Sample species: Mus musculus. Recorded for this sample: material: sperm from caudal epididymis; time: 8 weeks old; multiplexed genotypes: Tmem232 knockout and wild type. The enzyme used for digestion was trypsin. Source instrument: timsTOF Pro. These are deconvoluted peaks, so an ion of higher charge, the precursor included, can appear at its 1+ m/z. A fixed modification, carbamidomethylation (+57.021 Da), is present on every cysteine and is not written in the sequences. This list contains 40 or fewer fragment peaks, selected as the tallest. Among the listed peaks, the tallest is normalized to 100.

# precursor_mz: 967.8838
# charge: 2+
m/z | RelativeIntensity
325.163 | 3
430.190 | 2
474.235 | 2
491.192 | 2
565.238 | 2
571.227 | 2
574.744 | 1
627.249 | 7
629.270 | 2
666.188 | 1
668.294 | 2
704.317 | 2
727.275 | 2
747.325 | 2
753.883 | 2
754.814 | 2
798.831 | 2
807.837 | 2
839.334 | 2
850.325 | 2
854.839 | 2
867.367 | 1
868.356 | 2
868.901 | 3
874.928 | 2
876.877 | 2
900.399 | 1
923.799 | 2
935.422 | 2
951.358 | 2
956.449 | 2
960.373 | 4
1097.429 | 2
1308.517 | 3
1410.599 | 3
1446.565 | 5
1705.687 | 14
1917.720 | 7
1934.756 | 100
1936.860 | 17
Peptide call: NDPYHPDHFSCSNCGK [good]
Monoisotopic mass: 1933.7472 Da | Precursor mass error: +3.0 ppm | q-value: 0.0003 | Measured neutral mass: 1933.753 Da
Assignments: [(565.238, "y5"), (627.249, "b5"), (839.334, "b7"), (1308.517, "y11"), (1705.687, "y14"), (1934.756, "precursor")]